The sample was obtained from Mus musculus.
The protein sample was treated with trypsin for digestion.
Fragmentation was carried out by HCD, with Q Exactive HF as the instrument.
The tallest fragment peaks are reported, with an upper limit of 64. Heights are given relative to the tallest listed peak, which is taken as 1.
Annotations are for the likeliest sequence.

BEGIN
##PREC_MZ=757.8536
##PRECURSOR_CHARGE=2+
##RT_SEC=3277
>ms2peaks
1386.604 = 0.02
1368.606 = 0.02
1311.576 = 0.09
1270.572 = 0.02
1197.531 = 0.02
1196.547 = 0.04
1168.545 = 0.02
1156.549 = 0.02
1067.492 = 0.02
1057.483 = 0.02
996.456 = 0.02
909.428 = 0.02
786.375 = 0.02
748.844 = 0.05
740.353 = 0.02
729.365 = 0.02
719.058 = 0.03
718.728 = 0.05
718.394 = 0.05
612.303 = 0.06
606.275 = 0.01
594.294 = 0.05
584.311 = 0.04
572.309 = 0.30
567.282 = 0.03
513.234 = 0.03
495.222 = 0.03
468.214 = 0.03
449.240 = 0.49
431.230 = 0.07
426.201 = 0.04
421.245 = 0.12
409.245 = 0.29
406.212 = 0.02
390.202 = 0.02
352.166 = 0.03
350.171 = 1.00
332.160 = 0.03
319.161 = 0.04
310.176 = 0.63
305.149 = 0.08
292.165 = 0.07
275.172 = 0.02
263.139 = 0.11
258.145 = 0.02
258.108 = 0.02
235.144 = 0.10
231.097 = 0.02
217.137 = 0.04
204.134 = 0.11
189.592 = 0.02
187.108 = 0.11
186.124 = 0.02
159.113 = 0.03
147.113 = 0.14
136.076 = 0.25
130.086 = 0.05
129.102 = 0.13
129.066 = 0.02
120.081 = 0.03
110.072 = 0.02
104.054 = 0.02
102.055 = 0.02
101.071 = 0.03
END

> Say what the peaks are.
147.11 y1 +K | 204.13 y2 +G | 319.16 y3 +N[+0.9840] | 606.28 y6 +SAE | 1270.57 y11 | 909.43 b7 | 996.46 b8 +S | 1067.49 b9 +A | 1196.55 b10 +E | 1311.58 b11 +N[+0.9840] | 1368.61 b12 +G | 129.10 y1-18 | 130.09 y1-17 | 186.12 y2-18 | 187.11 y2-17 | 217.14 a2 | 1168.55 a10 | 748.84 prec-18^2 | 102.06 imm E | 104.05 imm M | 120.08 imm F

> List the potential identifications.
{"MLTERMFSAEN[+0.9840]GK": "99%"}

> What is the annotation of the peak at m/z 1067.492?
That's b9 at m/z 1067.492, in other words the first 9 residues (MLTERMFSA), charge 1+.

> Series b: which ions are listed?
b7, b8, b9, b10, b11 and b12.